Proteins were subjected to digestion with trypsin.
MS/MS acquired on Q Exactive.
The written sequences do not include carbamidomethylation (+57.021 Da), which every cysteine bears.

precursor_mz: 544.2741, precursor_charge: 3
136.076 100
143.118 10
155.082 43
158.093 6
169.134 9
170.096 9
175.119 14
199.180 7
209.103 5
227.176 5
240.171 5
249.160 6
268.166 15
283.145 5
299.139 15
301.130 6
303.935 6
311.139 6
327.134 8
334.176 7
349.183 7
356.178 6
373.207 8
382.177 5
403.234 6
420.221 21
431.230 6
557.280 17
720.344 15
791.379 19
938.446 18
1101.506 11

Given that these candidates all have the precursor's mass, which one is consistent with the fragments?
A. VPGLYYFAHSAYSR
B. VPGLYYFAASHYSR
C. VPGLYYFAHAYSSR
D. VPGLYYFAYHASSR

Result: D, VPGLYYFAYHASSR.

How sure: 99%
Fragment matches: 136.08 -> imm. Y | 155.08 -> int(PG) | 158.09 -> y1-NH3 | 169.13 -> a2 | 175.12 -> y1 | 209.10 -> int(HA) | 268.17 -> int(PGL) | 283.15 -> int(YF-CO) | 299.14 -> int(YY-CO) | 301.13 -> int(YH) | 311.14 -> int(YF) | 327.13 -> int(YY) | 334.18 -> int(GLY) | 349.18 -> y3 | 382.18 -> int(YFA) | 420.22 -> y4 | 431.23 -> int(PGLY) | 557.28 -> y5 | 720.34 -> y6 | 791.38 -> y7 | 938.45 -> y8 | 1101.51 -> y9